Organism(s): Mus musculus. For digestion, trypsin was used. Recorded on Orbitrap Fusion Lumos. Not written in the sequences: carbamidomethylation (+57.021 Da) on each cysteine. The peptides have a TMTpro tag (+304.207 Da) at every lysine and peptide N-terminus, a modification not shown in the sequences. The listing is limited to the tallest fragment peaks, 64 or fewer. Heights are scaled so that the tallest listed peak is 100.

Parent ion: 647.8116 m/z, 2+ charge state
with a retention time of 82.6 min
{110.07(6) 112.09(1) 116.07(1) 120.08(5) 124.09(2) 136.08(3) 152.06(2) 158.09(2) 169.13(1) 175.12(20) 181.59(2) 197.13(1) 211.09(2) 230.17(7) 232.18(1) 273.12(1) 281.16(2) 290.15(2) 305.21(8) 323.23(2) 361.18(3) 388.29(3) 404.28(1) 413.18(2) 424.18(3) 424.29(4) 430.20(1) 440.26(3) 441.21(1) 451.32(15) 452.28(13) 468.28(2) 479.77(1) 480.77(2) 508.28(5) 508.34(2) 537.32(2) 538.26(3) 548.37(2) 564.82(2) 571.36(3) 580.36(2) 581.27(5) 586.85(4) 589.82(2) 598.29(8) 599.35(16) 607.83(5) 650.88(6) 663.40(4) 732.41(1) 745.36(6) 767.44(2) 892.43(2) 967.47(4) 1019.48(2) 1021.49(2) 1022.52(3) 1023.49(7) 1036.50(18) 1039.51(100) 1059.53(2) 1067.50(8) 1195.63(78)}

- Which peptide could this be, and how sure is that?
  * FFPAS[+79.9663]ADR	very strong, 99%

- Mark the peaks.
  Imm-R-NH3	112.09
Imm-F	120.08
y1-NH3	158.09
y1	175.12
y2-NH3	273.12
y2	290.15
cleaved tag	305.21
y3	361.18
a1	424.29
y4-H3PO4	430.20
b1	452.28
a2	571.36
y6-H3PO4	598.29
b2	599.35
y7-H3PO4	745.36
b4	767.44
b7-H3PO4	1022.52

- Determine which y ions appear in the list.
  y1, y2 and y3.

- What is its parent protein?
  Protein disulfide-isomerase (P4hb, P09103), residues 447 to 454.

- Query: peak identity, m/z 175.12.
  The ion at m/z 175.12 is y1, corresponding to the last residue (R), charge 1+.

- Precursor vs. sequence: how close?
  From the calculated m/z, 647.8112, an error of +0.5 ppm follows.